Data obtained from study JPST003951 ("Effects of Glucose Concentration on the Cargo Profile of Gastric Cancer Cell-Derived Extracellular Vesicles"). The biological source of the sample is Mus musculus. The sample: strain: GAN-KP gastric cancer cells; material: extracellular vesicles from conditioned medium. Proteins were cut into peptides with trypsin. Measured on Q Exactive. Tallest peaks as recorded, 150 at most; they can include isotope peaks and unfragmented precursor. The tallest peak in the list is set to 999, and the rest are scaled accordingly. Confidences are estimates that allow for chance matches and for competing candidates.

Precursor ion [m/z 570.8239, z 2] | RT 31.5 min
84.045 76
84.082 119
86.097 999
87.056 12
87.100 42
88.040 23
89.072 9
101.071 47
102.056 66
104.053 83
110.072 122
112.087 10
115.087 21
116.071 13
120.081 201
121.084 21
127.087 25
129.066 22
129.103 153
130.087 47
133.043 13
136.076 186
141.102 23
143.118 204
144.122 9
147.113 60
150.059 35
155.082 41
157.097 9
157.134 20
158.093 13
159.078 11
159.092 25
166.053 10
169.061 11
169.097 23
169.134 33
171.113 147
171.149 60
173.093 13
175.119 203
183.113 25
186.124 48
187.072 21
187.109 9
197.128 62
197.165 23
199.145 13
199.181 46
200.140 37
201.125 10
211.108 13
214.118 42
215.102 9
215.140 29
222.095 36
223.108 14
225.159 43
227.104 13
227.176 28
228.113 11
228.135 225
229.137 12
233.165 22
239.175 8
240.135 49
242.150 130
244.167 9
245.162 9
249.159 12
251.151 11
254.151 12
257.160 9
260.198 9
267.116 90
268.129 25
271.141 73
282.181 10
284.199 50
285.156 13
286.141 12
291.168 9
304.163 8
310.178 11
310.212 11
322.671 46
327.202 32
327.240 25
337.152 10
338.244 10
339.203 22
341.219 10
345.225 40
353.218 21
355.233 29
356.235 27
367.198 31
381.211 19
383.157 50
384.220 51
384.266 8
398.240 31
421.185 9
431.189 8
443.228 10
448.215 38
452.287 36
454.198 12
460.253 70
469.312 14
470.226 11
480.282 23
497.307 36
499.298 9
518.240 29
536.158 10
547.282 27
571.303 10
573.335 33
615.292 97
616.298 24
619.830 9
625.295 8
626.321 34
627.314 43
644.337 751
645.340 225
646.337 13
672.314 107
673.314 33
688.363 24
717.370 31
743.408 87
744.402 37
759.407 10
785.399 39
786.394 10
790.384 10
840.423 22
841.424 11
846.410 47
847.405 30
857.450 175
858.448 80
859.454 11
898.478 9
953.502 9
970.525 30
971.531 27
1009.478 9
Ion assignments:
175.119 → y1 +R
304.163 → y2 +E
448.215 → y4 +GS
547.282 → y5 +V
644.337 → y6 +P
322.671 → y6^2+
743.408 → y7 +V
857.450 → y8 +N
970.525 → y9 +I
171.113 → b2 +GI
284.199 → b3 +I
398.240 → b4 +N
497.307 → b5 +V
158.093 → y1-17
431.189 → y4-17
626.321 → y6-18
627.314 → y6-17
840.423 → y8-17
953.502 → y9-17
381.211 → b4-17
480.282 → b5-17
143.118 → a2
469.312 → a5
129.103 → internal VG-28
157.097 → internal VG
169.134 → internal VP-28
186.124 → internal NV-28
197.128 → internal VP
199.181 → internal II-28
200.140 → internal IN-28
214.118 → internal NV
227.176 → internal II
228.135 → internal IN
254.151 → internal PVG
327.202 → internal INV
341.219 → internal IIN
353.218 → internal VPVG
470.226 → internal PVGSE
84.045 → immonium E-18
86.097 → immonium L/I
87.056 → immonium N
102.056 → immonium E
112.087 → immonium R-17
87.100 → immonium L/I M+1
144.122 → a2 M+1
229.137 → internal IN M+1
645.340 → y6 M+1
646.337 → y6 M+2
841.424 → y8-17 M+1
858.448 → y8 M+1
859.454 → y8 M+2
971.531 → y9 M+1
Top candidate: GIINVPVGSER [confident, 99%]
Elemental formula: C49H85N15O16; Mass error: +3.0 ppm; Matched intensity: 58%; Bond coverage: 8 of 10; Protein match: Golgi membrane protein 1 (Golm1, Q91XA2); Measured neutral mass: 1139.633 Da